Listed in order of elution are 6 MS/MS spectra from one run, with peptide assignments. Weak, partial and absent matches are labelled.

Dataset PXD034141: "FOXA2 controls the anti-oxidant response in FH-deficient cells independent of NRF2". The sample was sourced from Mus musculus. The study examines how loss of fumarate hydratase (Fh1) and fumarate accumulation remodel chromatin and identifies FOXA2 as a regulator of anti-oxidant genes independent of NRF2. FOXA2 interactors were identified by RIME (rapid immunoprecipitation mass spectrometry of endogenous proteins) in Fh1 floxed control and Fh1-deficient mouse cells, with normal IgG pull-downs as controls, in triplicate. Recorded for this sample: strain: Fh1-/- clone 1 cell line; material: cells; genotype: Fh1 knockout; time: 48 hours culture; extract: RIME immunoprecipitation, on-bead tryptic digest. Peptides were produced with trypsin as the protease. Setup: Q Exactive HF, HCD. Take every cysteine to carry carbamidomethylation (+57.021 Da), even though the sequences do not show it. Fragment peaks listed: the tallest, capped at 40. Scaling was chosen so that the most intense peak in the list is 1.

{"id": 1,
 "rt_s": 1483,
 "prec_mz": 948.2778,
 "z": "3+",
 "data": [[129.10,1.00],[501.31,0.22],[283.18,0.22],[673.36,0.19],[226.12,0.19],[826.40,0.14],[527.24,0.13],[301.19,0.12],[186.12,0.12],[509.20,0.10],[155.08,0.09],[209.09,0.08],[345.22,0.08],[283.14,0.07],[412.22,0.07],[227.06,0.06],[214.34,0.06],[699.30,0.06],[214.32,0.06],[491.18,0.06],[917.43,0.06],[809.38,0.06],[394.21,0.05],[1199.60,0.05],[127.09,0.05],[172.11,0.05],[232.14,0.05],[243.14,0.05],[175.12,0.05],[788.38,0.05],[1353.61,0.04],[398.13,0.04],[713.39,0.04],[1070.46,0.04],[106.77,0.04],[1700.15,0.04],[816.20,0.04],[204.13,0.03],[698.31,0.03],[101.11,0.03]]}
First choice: no confident match

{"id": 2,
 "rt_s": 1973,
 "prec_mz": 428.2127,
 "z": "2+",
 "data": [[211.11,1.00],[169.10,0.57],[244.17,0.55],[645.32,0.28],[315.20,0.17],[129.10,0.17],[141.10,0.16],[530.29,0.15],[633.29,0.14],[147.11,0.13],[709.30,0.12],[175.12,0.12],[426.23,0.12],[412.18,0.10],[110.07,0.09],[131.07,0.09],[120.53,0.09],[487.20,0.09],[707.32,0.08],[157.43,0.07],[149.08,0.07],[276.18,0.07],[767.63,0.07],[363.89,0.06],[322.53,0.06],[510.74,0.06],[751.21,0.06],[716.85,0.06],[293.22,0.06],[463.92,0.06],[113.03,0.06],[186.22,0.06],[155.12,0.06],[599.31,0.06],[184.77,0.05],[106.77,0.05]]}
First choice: none found

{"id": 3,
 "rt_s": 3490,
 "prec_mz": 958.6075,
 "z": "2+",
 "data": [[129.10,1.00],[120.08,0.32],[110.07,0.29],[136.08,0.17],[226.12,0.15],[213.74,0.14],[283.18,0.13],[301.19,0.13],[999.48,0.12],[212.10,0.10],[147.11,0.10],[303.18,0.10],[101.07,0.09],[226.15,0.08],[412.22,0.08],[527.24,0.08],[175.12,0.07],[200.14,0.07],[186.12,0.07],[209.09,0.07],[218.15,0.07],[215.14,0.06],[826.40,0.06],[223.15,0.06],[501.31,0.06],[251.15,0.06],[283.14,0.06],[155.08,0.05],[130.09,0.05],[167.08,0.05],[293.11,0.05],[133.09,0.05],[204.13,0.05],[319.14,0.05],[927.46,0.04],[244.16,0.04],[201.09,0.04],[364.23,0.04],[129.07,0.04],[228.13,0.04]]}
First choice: no confident match

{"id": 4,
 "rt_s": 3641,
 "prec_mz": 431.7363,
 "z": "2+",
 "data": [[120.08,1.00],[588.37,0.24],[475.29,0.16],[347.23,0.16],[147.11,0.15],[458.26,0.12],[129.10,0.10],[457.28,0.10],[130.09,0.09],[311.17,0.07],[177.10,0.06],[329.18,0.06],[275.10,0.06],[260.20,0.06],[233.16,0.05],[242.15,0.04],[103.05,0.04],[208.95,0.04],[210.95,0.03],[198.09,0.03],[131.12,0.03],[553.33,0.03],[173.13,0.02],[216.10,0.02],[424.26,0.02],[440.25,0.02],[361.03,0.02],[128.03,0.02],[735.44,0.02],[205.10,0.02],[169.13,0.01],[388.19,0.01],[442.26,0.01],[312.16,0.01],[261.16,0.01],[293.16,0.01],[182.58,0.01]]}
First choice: [+42.0106]-MTISQLK [low, 60%]
Annotated peaks:
m/z 147.11: y1 +K
m/z 260.20: y2 +L
m/z 475.29: y4 +SQ
m/z 588.37: y5 +I
m/z 275.10: b2 +[+42.0106]-MT
m/z 388.19: b3 +I
m/z 129.10: y1-18
m/z 130.09: y1-17
m/z 457.28: y4-18
m/z 458.26: y4-17
m/z 311.17: int(ISQ-18)
m/z 329.18: int(ISQ)
m/z 442.26: int(ISQL)

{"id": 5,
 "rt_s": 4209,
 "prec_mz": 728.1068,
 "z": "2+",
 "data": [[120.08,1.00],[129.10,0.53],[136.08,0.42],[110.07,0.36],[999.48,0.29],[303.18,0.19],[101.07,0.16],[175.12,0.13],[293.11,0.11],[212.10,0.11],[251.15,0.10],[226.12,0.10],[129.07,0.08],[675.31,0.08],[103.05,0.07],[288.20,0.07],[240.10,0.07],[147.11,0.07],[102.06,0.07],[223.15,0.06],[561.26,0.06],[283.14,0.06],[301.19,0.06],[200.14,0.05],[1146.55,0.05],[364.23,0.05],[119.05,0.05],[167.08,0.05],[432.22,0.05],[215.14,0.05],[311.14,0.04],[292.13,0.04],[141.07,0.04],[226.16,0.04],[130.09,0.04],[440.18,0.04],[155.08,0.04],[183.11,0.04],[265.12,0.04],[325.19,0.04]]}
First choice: no confident match

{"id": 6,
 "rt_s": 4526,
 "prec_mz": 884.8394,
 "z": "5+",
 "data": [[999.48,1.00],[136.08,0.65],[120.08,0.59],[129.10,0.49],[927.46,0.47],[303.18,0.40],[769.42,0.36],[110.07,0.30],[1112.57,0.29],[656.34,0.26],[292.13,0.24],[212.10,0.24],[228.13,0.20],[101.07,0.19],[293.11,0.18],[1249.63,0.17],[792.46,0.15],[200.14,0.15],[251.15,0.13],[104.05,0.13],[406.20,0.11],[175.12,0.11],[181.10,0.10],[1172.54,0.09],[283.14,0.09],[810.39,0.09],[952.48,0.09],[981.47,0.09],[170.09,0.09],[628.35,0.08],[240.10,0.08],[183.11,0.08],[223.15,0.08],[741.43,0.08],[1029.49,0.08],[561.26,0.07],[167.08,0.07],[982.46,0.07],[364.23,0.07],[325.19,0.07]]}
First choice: unassigned